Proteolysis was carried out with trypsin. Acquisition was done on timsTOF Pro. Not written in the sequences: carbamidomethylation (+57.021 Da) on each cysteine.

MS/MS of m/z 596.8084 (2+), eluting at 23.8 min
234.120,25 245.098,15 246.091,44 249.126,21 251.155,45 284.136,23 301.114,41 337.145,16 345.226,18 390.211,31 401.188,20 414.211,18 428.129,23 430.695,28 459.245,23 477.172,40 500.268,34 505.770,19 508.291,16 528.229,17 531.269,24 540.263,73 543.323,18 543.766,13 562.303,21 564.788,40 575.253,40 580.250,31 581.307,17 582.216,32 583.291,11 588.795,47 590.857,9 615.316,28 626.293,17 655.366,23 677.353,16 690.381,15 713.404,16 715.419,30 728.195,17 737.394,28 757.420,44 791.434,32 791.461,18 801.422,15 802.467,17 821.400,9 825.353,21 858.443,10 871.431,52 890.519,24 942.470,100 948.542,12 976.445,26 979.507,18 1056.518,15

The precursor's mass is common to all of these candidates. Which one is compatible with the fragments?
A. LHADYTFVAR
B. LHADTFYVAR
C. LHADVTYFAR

Answer: B (LHADTFYVAR). The counts of b and y ions that match are 5 for A, 7 for B and 4 for C.

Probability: 0.99
Ion assignments: {"251.16": "b2", "345.23": "y3", "508.29": "y4", "531.27": "y9-H2O++", "540.26": "y9++", "655.37": "y5", "871.43": "y7", "942.47": "y8"}